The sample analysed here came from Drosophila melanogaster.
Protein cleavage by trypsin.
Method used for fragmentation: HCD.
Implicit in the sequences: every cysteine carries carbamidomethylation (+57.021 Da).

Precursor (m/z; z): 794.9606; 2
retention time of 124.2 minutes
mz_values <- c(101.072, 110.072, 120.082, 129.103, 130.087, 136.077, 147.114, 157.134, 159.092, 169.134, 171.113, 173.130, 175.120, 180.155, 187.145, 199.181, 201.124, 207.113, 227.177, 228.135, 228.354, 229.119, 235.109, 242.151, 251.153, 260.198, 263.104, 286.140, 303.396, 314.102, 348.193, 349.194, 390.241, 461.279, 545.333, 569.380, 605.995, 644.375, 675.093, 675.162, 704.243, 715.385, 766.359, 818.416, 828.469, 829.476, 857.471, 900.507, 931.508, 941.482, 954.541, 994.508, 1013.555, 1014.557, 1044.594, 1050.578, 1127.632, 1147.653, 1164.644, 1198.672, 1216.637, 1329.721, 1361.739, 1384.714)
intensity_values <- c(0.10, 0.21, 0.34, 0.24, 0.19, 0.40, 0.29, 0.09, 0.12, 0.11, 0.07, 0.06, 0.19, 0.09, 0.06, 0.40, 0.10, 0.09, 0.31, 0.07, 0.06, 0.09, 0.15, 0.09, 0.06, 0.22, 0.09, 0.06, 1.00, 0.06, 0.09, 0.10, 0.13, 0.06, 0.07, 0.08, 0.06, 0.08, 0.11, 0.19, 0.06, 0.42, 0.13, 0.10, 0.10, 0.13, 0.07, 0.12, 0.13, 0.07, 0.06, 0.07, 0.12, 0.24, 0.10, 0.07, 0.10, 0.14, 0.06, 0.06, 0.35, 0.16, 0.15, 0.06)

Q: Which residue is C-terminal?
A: Lysine [K].

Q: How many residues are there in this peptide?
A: 14 amino acid residues.

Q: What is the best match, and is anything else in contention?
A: AYREANLLLGDIIK
ID confidence: 0.99

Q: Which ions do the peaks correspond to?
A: 136.08 -> Y immonium; 1216.64 -> b11; 147.11 -> y1; 129.10 -> y1-H2O; 260.20 -> y2; 130.09 -> y1-NH3; 1329.72 -> b12; 235.11 -> b2; 931.51 -> b8; 818.42 -> b7; 1044.59 -> b9; 207.11 -> a2; 545.33 -> y5; 286.14 -> int. LGD

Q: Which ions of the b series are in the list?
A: b2, b7, b8, b9, b11 and b12.

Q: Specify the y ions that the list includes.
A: y1, y2 and y5.

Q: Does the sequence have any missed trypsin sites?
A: Uncut after R3; total 1.

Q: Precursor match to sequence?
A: theoretical_mz=794.9565; error=+5.2 ppm.